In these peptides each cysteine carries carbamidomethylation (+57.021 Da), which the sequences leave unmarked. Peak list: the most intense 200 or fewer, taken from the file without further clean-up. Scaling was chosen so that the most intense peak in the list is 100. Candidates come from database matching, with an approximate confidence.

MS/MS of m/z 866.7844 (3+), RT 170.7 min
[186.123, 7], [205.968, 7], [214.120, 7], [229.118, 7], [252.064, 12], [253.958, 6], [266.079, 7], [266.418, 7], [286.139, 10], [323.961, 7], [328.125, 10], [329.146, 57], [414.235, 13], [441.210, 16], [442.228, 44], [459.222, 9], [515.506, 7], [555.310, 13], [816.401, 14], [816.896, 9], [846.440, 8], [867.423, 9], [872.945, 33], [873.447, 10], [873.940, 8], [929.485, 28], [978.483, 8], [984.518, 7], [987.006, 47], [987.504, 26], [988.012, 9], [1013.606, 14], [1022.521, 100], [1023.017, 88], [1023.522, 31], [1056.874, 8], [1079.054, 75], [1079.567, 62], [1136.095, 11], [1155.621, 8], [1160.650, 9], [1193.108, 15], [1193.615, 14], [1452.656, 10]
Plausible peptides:
1. [Carbamyl]-AVDILADIIQNSTLGEAEIERER (40%)
Measured neutral mass: 2597.331 Da
Peaks accounted for: 186.123 a(2) | 214.120 b(2) | 229.118 int. DI | 329.146 b(3) | 414.235 a(4) | 442.228 b(4) | 555.310 b(5) | 816.401 y(14)^2 | 816.896 y(14)^2 M+1 | 872.945 y(15)^2 | 873.447 y(15)^2 M+1 | 929.485 y(16)^2 | 978.483 y(17)-NH3^2 | 987.006 y(17)^2 | 987.504 y(17)^2 M+1 | 988.012 y(17)^2 M+2 | 1022.521 y(18)^2 | 1023.017 y(18)^2 M+1 | 1023.522 y(18)^2 M+2 | 1079.054 y(19)^2 | 1193.108 y(21)^2 | 1193.615 y(21)^2 M+1

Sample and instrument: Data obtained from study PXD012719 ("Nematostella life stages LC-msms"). Source organism: Nematostella vectensis. The proteins underwent trypsin digestion. Spectra were acquired by HCD fragmentation; the instrument was Q Exactive.